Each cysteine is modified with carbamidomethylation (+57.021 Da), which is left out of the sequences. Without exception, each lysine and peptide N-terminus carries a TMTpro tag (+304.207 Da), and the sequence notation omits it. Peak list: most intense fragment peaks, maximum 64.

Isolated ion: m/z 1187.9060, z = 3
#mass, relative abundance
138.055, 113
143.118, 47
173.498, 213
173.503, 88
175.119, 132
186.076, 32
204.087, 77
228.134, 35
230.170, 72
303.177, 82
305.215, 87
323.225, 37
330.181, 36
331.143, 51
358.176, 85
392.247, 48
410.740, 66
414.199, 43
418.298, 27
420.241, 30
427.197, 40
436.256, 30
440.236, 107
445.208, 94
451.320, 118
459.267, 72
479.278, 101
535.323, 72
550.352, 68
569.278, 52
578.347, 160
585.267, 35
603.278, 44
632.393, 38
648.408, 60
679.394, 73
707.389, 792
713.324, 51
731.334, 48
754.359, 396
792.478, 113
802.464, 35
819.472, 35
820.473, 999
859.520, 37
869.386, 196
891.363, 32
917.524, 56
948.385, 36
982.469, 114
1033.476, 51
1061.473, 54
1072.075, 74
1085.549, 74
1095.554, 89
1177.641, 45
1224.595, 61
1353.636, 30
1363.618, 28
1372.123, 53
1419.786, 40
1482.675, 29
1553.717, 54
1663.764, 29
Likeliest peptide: SSVELPPYSGTQCGIQAEEELLDGQEHQR
Confidence: confident, 99%
Precursor error: -1.5 ppm
Intensity explained: 69%
Cleavages seen: 19 of 28
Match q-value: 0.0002
From protein: Ubiquitin carboxyl-terminal hydrolase 10 (Usp10, Q3KR59)
Protein's organism: Rattus norvegicus
Neutral mass: 3560.696 Da
Annotation: {"y1": 175.12, "y2": 303.18, "y3": 440.24, "y4": 569.28, "y6": 754.36, "y7": 869.39, "y8": 982.47, "y9": 1095.55, "y10": 1224.60, "y11": 1353.64, "y12": 1482.68, "y13": 1553.72, "b1": 392.25, "b2": 479.28, "b3": 578.35, "b4": 707.39, "b5": 820.47, "b6": 917.52, "b8": 1177.64, "y14-H2O": 1663.76, "b5-H2O": 802.46, "a3": 550.35, "a4": 679.39, "a5": 792.48, "int(CGI)": 331.14, "int(PPY)": 358.18, "int(LDGQ)": 414.20, "int(PPYS)": 445.21, "int(PPYSGT)": 603.28, "tag ion": 305.22}

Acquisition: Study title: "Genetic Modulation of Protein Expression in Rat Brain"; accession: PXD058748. In terms of species, the sample is from Rattus norvegicus. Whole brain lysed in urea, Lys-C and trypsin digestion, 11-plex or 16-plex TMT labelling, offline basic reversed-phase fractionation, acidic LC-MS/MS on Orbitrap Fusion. The sample: material: whole brain. The digestion used trypsin. Precursors were fragmented using HCD; instrument: Orbitrap Fusion.